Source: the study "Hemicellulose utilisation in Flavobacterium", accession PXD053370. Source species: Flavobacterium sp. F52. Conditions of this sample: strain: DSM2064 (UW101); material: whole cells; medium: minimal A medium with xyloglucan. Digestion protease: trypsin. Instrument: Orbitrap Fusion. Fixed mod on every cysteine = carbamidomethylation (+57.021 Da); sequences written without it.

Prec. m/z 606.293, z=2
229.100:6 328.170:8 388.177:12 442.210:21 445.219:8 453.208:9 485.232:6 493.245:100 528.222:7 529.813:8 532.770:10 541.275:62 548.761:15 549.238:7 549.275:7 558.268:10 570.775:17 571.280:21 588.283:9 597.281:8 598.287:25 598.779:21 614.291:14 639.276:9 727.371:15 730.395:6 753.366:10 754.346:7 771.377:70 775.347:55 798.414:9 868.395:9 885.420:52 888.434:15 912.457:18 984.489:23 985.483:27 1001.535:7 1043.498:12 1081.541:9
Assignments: y9 2+ at 570.775, y9 2+ 13C at 571.280, y4 at 614.291, y5 at 727.371, y6 at 798.414, y7 at 912.457, y8 at 1043.498
Suggested sequence: APMNALEFYR
Confidence: strong, 90%
Elemental formula: C55H82N14O15S
Calculated monoisotopic mass: 1210.5805 Da
Explained intensity: 14%
Backbone bonds with an ion: 6 of 9
Order not shown by the fragments: E7-R10